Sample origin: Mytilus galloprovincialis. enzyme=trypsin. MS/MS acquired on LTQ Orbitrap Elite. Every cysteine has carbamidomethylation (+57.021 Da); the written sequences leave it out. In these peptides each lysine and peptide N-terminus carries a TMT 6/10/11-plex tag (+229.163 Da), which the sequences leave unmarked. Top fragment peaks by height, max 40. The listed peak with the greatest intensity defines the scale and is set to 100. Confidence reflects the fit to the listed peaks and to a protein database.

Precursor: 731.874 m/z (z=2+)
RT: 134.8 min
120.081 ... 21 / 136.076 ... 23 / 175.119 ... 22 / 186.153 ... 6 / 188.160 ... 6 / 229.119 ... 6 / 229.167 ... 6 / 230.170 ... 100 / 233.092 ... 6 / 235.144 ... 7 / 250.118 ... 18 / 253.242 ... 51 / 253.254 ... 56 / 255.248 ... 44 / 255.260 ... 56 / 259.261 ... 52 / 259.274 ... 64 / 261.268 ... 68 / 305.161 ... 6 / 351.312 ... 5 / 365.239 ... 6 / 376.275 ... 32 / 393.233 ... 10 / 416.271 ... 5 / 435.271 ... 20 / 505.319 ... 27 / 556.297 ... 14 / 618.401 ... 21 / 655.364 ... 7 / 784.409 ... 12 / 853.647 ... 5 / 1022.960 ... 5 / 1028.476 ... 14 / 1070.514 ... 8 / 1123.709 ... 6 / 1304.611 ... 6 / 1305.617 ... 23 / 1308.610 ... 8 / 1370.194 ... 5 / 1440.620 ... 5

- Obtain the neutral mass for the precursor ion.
  Taking the proton mass 1.00728 off the m/z and then multiplying by 2 gives 1461.733 Da.

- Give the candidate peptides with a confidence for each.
  YYVEEDIFR (0.99)

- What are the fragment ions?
  120.08  Imm-F
136.08  Imm-Y
175.12  y1
230.17  intact tag
305.16  y2-NH3
365.24  a1
393.23  b1
435.27  y3
556.30  b2
655.36  b3
784.41  b4
1028.48  b6
1070.51  y8

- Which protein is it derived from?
  Hexose-6-phosphate dehydrogenase (MGAL_10B018165, A0A8B6G0L0), residues 190 to 198; number of other genes with the same peptide: 1.

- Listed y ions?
  y1, y3 and y8.